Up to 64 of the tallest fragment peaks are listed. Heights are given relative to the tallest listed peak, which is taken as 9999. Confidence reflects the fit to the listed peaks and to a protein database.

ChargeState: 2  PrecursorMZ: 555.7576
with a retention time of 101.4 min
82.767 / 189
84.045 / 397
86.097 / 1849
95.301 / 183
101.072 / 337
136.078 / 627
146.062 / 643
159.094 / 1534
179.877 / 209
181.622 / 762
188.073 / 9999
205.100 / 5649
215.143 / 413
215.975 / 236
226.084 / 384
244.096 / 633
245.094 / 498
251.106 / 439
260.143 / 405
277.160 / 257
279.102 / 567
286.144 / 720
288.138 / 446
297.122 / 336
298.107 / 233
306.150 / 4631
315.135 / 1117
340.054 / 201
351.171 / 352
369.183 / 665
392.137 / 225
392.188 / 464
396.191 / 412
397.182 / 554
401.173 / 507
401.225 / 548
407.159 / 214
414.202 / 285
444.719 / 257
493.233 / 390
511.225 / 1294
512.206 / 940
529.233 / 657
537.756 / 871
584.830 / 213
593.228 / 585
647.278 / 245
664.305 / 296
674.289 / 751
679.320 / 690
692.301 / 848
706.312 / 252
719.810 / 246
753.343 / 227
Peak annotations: 205.10 y1 | 306.15 y2 | 244.10 b2 | 315.14 b3 | 414.20 b4 | 529.23 b5 | 692.30 b6 | 288.14 y2-18 | 401.23 y3-18 | 679.32 y5-18 | 226.08 b2-18 | 297.12 b3-18 | 298.11 b3-17 | 396.19 b4-18 | 397.18 b4-17 | 511.23 b5-18 | 512.21 b5-17 | 674.29 b6-18 | 101.07 a1 | 664.31 a6 | 215.14 int(LT) | 251.11 int(DY-28) | 277.16 int(YL) | 279.10 int(DY) | 286.14 int(DAV) | 392.19 int(DYL) | 401.17 int(DAVD) | 84.05 immonium Q-17 | 86.10 immonium L/I | 136.08 immonium Y | 159.09 immonium W
Potential peptides: {"QDAVDYLTW": "99%"}
Calculated mass: 1109.5029 Da
Intensity explained: 61%
Backbone bonds with an ion: 7 of 8
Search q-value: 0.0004
Neutral mass: 1109.501 Da
Peptide ends: one end was not made by the enzyme

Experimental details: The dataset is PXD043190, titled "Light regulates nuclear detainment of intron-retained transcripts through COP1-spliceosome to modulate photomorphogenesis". Organism: Arabidopsis thaliana. Sample details: genotype: DCS3 overexpression (HA tag); treatment: immunoprecipitation bait DCS3 (HA tag). Digestion was done with trypsin. Instrument: Orbitrap Fusion (fragmentation by HCD).